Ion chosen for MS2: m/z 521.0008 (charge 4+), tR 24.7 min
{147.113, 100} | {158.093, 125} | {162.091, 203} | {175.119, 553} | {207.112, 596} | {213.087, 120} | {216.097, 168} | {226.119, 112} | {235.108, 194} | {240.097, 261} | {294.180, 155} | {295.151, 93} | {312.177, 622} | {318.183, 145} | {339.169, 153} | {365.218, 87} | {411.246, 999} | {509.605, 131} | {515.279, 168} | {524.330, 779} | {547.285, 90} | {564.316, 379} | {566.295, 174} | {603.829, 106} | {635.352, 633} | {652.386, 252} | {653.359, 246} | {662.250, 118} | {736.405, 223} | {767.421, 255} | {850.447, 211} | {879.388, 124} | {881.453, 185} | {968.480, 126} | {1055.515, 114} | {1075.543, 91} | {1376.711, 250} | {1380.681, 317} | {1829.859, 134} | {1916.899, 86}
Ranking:
  FSQSNHPDLSSNDQLVHR [0.99]
Theoretical neutral mass: 2079.9722 Da | Mass error: +0.9 ppm | Intensity explained: 66% | Backbone bonds with an ion: 11 of 17 | From protein: Malate dehydrogenase (SMACR_08400, A0A8S8ZBS2) | Organism: Sordaria macrospora | Neutral mass: 2079.974 Da | Order not shown by the fragments: F1-S2, Q3-H6, P7-L9
Assignments:
y3	411.246
y4	524.330
y5-NH3	635.352
y2	312.177
a2	207.112
y1	175.119
y12	1380.681
y6	767.421
y5	652.386
b2	235.108
y7	881.453
int(SQ)	216.097
y5-NH3++	318.183
y16-NH3	1829.859
y8	968.480
y1-NH3	158.093
int(PD)	213.087
y9	1055.515
y2-NH3	295.151
y17-NH3	1916.899

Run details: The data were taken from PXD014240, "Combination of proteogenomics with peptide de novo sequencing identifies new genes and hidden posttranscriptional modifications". Taxonomy: Sordaria macrospora. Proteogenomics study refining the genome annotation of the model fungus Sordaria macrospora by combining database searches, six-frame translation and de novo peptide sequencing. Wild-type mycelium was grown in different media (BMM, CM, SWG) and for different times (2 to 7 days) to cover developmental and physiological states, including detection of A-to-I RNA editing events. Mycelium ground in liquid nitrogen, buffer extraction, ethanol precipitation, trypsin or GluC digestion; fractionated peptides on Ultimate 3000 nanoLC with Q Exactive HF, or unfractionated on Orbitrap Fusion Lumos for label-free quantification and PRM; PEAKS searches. Sample details: strain: R19027 (wild type); genotype: wild type; genome: PRJNA391581; material: mycelium; time: 7 days; medium: BMM liquid medium; method: trypsin digestion, pH 8. The enzyme used for digestion was trypsin.